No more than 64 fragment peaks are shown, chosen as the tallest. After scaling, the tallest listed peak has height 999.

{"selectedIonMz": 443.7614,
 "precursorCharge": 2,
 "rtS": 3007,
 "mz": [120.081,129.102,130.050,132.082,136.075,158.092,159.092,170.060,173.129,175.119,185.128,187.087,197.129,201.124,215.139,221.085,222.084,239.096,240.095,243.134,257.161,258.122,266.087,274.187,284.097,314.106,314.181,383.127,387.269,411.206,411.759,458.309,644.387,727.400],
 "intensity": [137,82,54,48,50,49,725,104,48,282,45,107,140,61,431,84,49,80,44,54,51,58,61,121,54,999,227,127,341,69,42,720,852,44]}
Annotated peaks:
175.119,y1
274.187,y2
387.269,y3
458.309,y4
644.387,y5
243.134,b2
158.092,y1-NH3
257.161,y2-NH3
314.181,y5-NH3 2+
411.206,b3-H2O
215.139,a2
185.128,internal-AL
258.122,internal-WA
159.092,imm(W)
Candidates:
  ELWALVR, near certain, 99%
PTMs: none
Elemental formula: C42H67N11O10
Monoisotopic mass: 885.5072 Da
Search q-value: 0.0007
Protein: Exocyst complex component 3-like protein 2 (EXOC3L2, Q2M3D2)
Taxon: Homo sapiens
Neutral mass: 885.508 Da

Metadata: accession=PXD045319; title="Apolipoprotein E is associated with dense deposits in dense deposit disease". The sample was obtained from Homo sapiens. The sample: material: laser-microdissected glomeruli (FFPE kidney biopsy). The protease used was trypsin.